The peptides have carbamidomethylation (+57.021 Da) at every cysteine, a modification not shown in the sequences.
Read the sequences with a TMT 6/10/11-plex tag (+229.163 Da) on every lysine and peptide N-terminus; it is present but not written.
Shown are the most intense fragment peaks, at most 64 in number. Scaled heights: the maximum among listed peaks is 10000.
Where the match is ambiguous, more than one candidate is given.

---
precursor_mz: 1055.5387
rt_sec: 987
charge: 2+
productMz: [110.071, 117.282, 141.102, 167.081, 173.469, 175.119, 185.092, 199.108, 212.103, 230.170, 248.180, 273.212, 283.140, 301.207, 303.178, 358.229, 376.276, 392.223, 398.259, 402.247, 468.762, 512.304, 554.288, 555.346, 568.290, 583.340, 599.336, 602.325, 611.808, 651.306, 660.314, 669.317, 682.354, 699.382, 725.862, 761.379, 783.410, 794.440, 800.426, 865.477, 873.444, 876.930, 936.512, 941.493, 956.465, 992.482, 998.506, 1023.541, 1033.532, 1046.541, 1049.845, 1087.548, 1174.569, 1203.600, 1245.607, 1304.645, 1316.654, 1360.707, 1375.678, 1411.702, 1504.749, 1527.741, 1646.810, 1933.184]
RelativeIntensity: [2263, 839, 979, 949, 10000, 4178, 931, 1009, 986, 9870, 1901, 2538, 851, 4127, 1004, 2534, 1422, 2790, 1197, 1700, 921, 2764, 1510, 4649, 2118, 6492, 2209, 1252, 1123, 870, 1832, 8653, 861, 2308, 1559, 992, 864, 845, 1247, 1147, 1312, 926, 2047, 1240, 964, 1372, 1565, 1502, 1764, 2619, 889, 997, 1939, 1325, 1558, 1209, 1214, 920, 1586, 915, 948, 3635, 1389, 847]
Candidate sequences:
1. AGPGAPNAASGTETPAEVQR, very high
Modified residues: only the fixed ones; Molecular formula: C85[13C]4H145N26[15N]O32; Calculated mass: 2109.0653 Da; Cleavages seen: 14 of 19; Protein's organism: Chaetomium thermophilum; Residues the ladder does not order: P3-G4, P6-N7, G11-E13, A16-E17
What each peak is:
m/z 230.170: cleaved tag
m/z 583.340: b5
m/z 555.346: a5
m/z 175.119: y1
m/z 301.207: b1
m/z 1527.741: y15
m/z 512.304: b4
m/z 1046.541: parent-H2O^2+
m/z 273.212: a1
m/z 358.229: b2
m/z 699.382: y6
m/z 936.512: b9
m/z 1174.569: y11
m/z 402.247: y3
m/z 1245.607: y12
m/z 1023.541: b10
m/z 602.325: y5
m/z 800.426: y7
m/z 1316.654: y13
m/z 865.477: b8
m/z 303.178: y2
m/z 1087.548: y10
m/z 212.103: internal GPG
m/z 876.930: y18^2+
m/z 1411.702: b14
m/z 682.354: y6-NH3
m/z 283.140: internal APN
m/z 794.440: b7

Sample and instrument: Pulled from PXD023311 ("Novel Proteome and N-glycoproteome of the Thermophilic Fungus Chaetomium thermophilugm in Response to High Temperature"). Material from Thermochaetoides thermophila was analysed. Enzyme used for proteolysis: trypsin. How were the spectra acquired? On Q Exactive Plus, using HCD.